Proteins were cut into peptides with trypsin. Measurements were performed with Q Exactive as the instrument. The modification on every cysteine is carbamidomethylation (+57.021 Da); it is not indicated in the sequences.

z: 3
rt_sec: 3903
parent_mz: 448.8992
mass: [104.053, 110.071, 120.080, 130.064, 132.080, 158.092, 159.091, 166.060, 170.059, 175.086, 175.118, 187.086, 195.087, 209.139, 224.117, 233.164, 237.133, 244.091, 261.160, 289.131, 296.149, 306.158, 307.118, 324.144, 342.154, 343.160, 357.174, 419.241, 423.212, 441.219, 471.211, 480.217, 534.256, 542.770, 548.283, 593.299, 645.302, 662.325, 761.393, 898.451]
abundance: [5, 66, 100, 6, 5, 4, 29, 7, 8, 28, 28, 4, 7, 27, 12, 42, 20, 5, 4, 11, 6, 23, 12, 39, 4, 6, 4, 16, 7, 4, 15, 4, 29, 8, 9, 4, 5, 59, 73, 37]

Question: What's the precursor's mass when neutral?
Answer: Taking the proton mass 1.00728 off the m/z and then multiplying by 3 gives 1343.676 Da.

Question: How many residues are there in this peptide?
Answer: Peptide length = 10 residues.

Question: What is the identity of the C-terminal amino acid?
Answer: R (arginine).

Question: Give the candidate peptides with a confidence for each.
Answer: LFWHVNEIMR
How sure: 0.99
Other contenders: -

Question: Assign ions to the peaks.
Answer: imm(M) = 104.053, imm(H) = 110.071, imm(F) = 120.080, y1-NH3 = 158.092, imm(W) = 159.091, y1 = 175.118, internal HV-CO = 209.139, a2 = 233.164, internal HV = 237.133, internal NE = 244.091, b2 = 261.160, y2-NH3 = 289.131, internal WH-CO = 296.149, y2 = 306.158, internal WH = 324.144, internal VNE = 343.160, internal NEI = 357.174, y3 = 419.241, internal WHV = 423.212, y7-NH3++ = 441.219, internal FWH = 471.211, internal HVNE = 480.217, y8-NH3++ = 534.256, y8++ = 542.770, y4 = 548.283, y5-NH3 = 645.302, y5 = 662.325, y6 = 761.393, y7 = 898.451

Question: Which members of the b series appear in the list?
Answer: b2.

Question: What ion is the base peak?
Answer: Ion: imm(F). m/z: 120.080. Corresponds to the immonium ion of phenylalanine.